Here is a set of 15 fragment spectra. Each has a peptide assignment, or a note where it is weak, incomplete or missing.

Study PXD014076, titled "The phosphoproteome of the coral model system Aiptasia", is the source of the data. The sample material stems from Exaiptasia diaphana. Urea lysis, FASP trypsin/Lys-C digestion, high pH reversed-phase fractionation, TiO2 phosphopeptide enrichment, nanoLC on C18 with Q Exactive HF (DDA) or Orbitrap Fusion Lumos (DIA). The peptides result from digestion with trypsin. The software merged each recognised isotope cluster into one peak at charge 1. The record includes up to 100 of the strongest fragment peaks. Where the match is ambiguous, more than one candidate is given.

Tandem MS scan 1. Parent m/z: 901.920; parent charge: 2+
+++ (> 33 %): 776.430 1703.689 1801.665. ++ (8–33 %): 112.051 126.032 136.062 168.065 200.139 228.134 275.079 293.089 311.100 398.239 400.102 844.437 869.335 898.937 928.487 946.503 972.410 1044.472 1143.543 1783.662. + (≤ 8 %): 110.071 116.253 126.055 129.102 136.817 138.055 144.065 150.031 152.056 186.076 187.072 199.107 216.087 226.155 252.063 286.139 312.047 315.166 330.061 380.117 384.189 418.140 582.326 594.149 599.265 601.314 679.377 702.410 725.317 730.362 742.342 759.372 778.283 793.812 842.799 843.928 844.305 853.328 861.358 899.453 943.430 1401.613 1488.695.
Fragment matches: 398.239 = y4 | 582.326 = y6 | 679.377 = y7 | 776.430 = y8 | 943.430 = y9 | 1044.472 = y10 | 1143.543 = y11 | 228.134 = b2 | 315.166 = b3 | 759.372 = b8 | 129.102 = y1-18 | 226.155 = y2-18 | 946.503 = y10-98 | 384.189 = b4-18 | 742.342 = b8-17 | 200.139 = a2
Suggested sequence: NLSSGNSVTS[+79.9663]PPPSPGPK
Conf.: 98%
Modifications: phosphorylation on S10
Matched intensity: 31%
Organism: Exaiptasia diaphana
Precursor neutral mass: 1801.825 Da

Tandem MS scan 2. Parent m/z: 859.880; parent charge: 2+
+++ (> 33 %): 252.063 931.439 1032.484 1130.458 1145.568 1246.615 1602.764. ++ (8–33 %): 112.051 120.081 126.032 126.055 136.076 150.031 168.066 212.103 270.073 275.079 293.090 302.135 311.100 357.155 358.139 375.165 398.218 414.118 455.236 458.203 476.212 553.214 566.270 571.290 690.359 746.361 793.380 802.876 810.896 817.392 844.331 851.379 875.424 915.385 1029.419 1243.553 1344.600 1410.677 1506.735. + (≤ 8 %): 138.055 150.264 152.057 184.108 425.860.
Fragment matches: 553.214 = y5 | 844.331 = y7 | 915.385 = y8 | 1029.419 = y9 | 1130.458 = y10 | 1243.553 = y11 | 1344.600 = y12 | 212.103 = b2 | 375.165 = b3 | 476.212 = b4 | 690.359 = b6 | 875.424 = b8 | 398.218 = y4-98 | 455.236 = y5-98 | 746.361 = y7-98 | 817.392 = y8-98 | 931.439 = y9-98 | 1032.484 = y10-98 | 1145.568 = y11-98 | 1246.615 = y12-98 | 1506.735 = y14-98 | 357.155 = b3-18 | 358.139 = b3-17 | 458.203 = b4-18 | 571.290 = b5-18 | 184.108 = a2 | 810.896 = parent-98^2 | 851.379 = parent-17^2 | 136.076 = immonium Y
Suggested sequence: NPYTLTNAYQGPGS[+79.9663]R
Conf.: 99%
Modifications: phosphorylation on S14
Matched intensity: 71%
Organism: Exaiptasia diaphana
Precursor neutral mass: 1717.745 Da

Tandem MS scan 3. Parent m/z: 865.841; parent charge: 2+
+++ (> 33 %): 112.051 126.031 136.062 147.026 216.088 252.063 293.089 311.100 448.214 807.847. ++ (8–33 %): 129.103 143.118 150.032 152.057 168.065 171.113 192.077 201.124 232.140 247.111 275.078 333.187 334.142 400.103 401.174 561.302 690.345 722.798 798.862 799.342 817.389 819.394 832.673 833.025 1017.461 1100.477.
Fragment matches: 232.140 = y2 | 333.187 = y3 | 448.214 = y4 | 561.302 = y5 | 690.345 = y6 | 819.394 = y7 | 171.113 = b2 | 401.174 = b4 | 1017.461 = y9-98 | 143.118 = a2
Suggested sequence: GLDDGGTS[+79.9663]EEEIDTGR
Conf.: 90%
Also possible: GLDDGGT[+79.9663]SEEEIDTGR (5%)
Too few site-determining ions to place the modification firmly.
Modifications: phosphorylation on S8
Matched intensity: 22%
Organism: Exaiptasia diaphana
Precursor neutral mass: 1729.667 Da

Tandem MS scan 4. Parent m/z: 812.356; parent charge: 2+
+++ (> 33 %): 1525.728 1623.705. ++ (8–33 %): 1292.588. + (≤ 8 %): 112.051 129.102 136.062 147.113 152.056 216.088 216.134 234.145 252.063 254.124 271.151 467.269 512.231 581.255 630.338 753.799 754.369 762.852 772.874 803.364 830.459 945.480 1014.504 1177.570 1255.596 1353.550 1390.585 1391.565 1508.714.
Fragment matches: 147.113 = y1 | 234.145 = y2 | 512.231 = y4 | 1353.550 = y11 | 271.151 = b2 | 467.269 = b4 | 630.338 = b5 | 830.459 = b7 | 945.480 = b8 | 1390.585 = b11 | 129.102 = y1-18 | 216.134 = y2-18 | 581.255 = y5-98 | 1255.596 = y11-98 | 254.124 = b2-17 | 1014.504 = b9-98 | 1177.570 = b10-98 | 1292.588 = b11-98 | 803.364 = parent-18^2 | 1623.705 = parent
Suggested sequence: NRPVYTVDS[+79.9663]YDSK
Conf.: 99%
Modifications: phosphorylation on S9
Matched intensity: 39%
Organism: Exaiptasia diaphana
Precursor neutral mass: 1622.697 Da

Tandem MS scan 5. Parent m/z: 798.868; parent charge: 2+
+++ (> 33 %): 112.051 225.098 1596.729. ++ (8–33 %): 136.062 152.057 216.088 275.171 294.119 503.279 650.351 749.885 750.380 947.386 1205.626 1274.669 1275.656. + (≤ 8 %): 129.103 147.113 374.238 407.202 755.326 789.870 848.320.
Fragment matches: 147.113 = y1 | 275.171 = y2 | 374.238 = y3 | 503.279 = y4 | 650.351 = y5 | 1205.626 = y10 | 225.098 = b2 | 848.320 = b7 | 947.386 = b8 | 129.103 = y1-18 | 1274.669 = y11-98 | 294.119 = b3-98 | 407.202 = b4-98 | 749.885 = parent-98^2 | 789.870 = parent-18^2 | 1596.729 = parent | 750.380 = parent-98^2+i
Suggested sequence: SHS[+79.9663]LDDLVFEVQK
Conf.: 99%
Modifications: phosphorylation on S3
Matched intensity: 72%
Organism: Exaiptasia diaphana
Precursor neutral mass: 1595.721 Da

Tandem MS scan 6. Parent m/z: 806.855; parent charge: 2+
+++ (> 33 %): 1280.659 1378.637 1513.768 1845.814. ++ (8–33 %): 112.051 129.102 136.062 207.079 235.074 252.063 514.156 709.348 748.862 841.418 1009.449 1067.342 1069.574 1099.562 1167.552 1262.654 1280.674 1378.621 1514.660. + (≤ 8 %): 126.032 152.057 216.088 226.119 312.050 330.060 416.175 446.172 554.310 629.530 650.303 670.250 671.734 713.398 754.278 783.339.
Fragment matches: 514.156 = y5 | 670.250 = y6 | 783.339 = y7 | 1167.552 = y11 | 1378.637 = y14 | 235.074 = b2 | 446.172 = b5 | 1099.562 = b11 | 416.175 = y5-98 | 1069.574 = y11-98 | 1280.659 = y14-98 | 207.079 = a2
Suggested sequence: M[+15.9949]SPGGPSTVIRPSS[+79.9663]GS
Conf.: 40%
Also possible: M[+15.9949]SPGGPSTVIRPS[+79.9663]SGS (40%); M[+15.9949]SPGGPSTVIRPSSGS[+79.9663] (10%)
Too few site-determining ions to place the modification firmly.
Organism: Exaiptasia diaphana
Precursor neutral mass: 1611.695 Da

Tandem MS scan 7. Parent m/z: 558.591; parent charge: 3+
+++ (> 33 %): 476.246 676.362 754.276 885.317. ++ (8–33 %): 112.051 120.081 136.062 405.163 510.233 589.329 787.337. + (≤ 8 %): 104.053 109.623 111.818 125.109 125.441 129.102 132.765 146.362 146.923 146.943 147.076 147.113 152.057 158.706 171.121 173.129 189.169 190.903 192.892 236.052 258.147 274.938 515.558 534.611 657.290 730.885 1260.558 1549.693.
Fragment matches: 147.113 = y1 | 476.246 = y4 | 589.329 = y5 | 676.362 = y6 | 754.276 = b6 | 885.317 = b7 | 129.102 = y1-18 | 258.147 = y2-17 | 787.337 = b7-98 | 104.053 = immonium M
Suggested sequence: SRS[+79.9663]LDDMLSLSNQK
Conf.: 45%
Also possible: S[+79.9663]RSLDDMLSLSNQK (45%)
Too few site-determining ions to place the modification firmly.
Precursor neutral mass: 1672.751 Da

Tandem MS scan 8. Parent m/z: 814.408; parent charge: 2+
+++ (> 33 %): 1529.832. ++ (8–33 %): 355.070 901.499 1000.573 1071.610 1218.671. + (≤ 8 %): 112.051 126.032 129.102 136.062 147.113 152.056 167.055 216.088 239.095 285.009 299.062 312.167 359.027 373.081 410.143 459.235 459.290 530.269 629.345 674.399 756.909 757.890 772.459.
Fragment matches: 147.113 = y1 | 459.290 = y5 | 772.459 = y8 | 901.499 = y9 | 1000.573 = y10 | 1071.610 = y11 | 1218.671 = y12 | 410.143 = b3 | 129.102 = y1-18 | 312.167 = b3-98 | 459.235 = b4-98 | 530.269 = b5-98 | 629.345 = b6-98
Suggested sequence: NS[+79.9663]KFAVEAIEGLAAK
Conf.: 99%
Modifications: phosphorylation on S2
Matched intensity: 31%
Organism: Exaiptasia diaphana
Precursor neutral mass: 1626.801 Da

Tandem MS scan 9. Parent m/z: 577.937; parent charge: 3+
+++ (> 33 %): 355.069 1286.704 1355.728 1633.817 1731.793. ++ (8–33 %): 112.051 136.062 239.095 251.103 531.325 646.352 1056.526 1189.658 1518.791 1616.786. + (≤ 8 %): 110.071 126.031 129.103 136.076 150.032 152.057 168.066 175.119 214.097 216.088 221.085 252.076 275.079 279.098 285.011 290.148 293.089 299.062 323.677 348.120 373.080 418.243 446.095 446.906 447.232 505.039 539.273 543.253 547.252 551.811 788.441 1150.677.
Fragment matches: 175.119 = y1 | 290.148 = y2 | 418.243 = y3 | 531.325 = y4 | 646.352 = y5 | 323.677 = y5^2 | 551.811 = y9^2 | 1189.658 = y10 | 1286.704 = y11 | 1616.786 = y13 | 279.098 = b2 | 446.095 = b3 | 1355.728 = y12-98 | 1518.791 = y13-98 | 348.120 = b3-98 | 251.103 = a2 | 1731.793 = parent | 136.076 = immonium Y
Suggested sequence: DYS[+79.9663]PSKTNIDIKDR
Conf.: 99%
Modifications: phosphorylation on S3
Matched intensity: 54%
Organism: Exaiptasia diaphana
Precursor neutral mass: 1730.789 Da

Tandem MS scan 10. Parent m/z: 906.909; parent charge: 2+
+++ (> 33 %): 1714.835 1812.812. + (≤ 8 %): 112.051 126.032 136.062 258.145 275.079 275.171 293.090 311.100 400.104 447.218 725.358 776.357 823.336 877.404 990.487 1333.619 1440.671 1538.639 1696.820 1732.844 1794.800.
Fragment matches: 275.171 = y2 | 447.218 = y4 | 776.357 = y8 | 877.404 = y9 | 990.487 = y10 | 1333.619 = y13 | 823.336 = b7 | 1538.639 = b15 | 258.145 = y2-17 | 725.358 = b7-98 | 1440.671 = b15-98 | 1812.812 = parent
Suggested sequence: RGVS[+79.9663]VEDLTGSGQGDQK
Conf.: 90%
Modifications: phosphorylation on S4
Matched intensity: 39%
Precursor neutral mass: 1811.803 Da

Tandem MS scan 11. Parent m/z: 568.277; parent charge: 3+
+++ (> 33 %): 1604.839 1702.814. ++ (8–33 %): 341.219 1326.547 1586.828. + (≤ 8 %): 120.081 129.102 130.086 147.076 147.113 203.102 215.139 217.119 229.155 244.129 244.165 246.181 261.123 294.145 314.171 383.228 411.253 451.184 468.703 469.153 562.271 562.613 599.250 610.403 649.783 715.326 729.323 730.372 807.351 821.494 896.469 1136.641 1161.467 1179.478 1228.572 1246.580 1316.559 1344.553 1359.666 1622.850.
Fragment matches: 147.113 = y1 | 246.181 = y2 | 896.469 = y8 | 807.351 = b6 | 468.703 = b7^2 | 599.250 = b10^2 | 1344.553 = b11 | 729.323 = b12^2 | 129.102 = y1-18 | 130.086 = y1-17 | 229.155 = y2-17 | 1179.478 = b10-18 | 1246.580 = b11-98 | 1326.547 = b11-18 | 1359.666 = b12-98 | 1316.559 = a11 | 562.271 = parent-18^3 | 1702.814 = parent | 120.081 = immonium F
Suggested sequence: RRPS[+79.9663]TEESSSFLVK
Conf.: 70%
Also possible: RRPST[+79.9663]EESSSFLVK (20%)
Too few site-determining ions to place the modification firmly.
Organism: Exaiptasia diaphana
Precursor neutral mass: 1701.809 Da

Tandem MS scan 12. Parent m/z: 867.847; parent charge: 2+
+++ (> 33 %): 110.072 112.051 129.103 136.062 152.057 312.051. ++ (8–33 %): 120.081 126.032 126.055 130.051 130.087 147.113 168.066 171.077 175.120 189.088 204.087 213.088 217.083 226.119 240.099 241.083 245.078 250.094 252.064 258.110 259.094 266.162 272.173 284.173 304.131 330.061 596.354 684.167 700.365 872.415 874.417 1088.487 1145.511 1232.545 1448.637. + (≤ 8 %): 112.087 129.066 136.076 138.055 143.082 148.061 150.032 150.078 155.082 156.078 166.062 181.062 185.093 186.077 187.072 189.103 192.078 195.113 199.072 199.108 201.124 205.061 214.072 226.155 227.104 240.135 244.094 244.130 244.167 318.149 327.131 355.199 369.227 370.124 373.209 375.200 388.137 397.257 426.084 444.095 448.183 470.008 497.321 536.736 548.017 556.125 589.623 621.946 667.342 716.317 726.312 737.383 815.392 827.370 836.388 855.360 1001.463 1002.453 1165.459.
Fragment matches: 147.113 = y1 | 284.173 = y2 | 397.257 = y3 | 700.365 = y6 | 815.392 = y7 | 872.415 = y8 | 1001.463 = y9 | 1088.487 = y10 | 1145.511 = y11 | 1232.545 = y12 | 189.088 = b2 | 129.103 = y1-18 | 130.087 = y1-17 | 266.162 = y2-18 | 1448.637 = y14-98 | 171.077 = b2-18 | 258.110 = b3-98 | 110.072 = immonium H | 120.081 = immonium F
Suggested sequence: TSS[+79.9663]FSGSEGDSSEIHK
Conf.: 85%
Also possible: TS[+79.9663]SFSGSEGDSSEIHK (5%)
Too few site-determining ions to place the modification firmly.
Modifications: phosphorylation on S3
Matched intensity: 30%
Organism: Exaiptasia diaphana
Precursor neutral mass: 1733.679 Da

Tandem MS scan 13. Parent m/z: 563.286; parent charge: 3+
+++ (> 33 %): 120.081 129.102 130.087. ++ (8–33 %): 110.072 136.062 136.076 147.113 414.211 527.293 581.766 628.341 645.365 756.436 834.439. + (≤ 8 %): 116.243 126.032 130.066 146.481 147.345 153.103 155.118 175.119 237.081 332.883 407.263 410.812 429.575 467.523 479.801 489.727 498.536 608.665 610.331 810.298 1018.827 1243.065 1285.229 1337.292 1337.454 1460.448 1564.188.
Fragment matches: 147.113 = y1 | 407.263 = y3 | 414.211 = b3 | 527.293 = b4 | 628.341 = b5 | 756.436 = b6 | 129.102 = y1-18 | 130.087 = y1-17 | 834.439 = y7-98 | 610.331 = b5-18 | 120.081 = immonium F
Suggested sequence: RQELTKS[+79.9663]QTEFIK
Conf.: 55%
Also possible: RQELTKSQT[+79.9663]EFIK (40%)
Too few site-determining ions to place the modification firmly.
Organism: Exaiptasia diaphana
Precursor neutral mass: 1686.836 Da

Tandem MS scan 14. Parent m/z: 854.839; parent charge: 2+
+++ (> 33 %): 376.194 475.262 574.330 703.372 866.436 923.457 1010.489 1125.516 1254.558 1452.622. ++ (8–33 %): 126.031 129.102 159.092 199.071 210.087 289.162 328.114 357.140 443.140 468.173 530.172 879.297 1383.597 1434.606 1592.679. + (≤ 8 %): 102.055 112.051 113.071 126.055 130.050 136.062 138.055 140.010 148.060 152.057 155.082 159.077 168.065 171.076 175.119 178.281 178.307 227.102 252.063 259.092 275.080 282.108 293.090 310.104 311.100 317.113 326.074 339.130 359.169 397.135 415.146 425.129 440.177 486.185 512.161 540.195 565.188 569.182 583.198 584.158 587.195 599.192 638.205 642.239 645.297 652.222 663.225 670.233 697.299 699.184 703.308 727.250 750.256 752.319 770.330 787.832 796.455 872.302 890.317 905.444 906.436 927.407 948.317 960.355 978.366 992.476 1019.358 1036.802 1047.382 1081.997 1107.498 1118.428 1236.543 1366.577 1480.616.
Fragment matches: 175.119 = y1 | 289.162 = y2 | 376.194 = y3 | 475.262 = y4 | 574.330 = y5 | 703.372 = y6 | 866.436 = y7 | 923.457 = y8 | 1010.489 = y9 | 1125.516 = y10 | 1254.558 = y11 | 1383.597 = y12 | 159.077 = b2 | 326.074 = b3 | 584.158 = b5 | 699.184 = b6 | 359.169 = y3-17 | 905.444 = y8-18 | 906.436 = y8-17 | 992.476 = y9-18 | 1107.498 = y10-18 | 1236.543 = y11-18 | 1366.577 = y12-17 | 1452.622 = y13-98 | 770.330 = y14-98^2 | 357.140 = b4-98 | 486.185 = b5-98 | 259.092 = int(EE) | 102.055 = immonium E
Suggested sequence: ASS[+79.9663]EEDSGYEVVSNR
Conf.: 90%
Also possible: AS[+79.9663]SEEDSGYEVVSNR (5%)
Too few site-determining ions to place the modification firmly.
Modifications: phosphorylation on S3
Matched intensity: 68%
Organism: Exaiptasia diaphana
Precursor neutral mass: 1707.663 Da

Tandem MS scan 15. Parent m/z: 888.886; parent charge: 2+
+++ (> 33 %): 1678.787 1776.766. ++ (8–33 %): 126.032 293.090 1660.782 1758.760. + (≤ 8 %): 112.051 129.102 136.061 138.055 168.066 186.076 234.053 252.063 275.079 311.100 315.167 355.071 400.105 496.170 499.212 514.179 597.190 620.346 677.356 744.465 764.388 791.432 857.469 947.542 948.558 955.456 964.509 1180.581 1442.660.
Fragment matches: 620.346 = y6 | 677.356 = y7 | 764.388 = y8 | 964.509 = y10 | 1180.581 = y12 | 315.167 = b3 | 597.190 = b5 | 499.212 = b5-98 | 1776.766 = parent
Suggested sequence: KADS[+79.9663]DSESLSGGSLTSR
Conf.: 90%
Modifications: phosphorylation on S4
Matched intensity: 40%
Precursor neutral mass: 1775.757 Da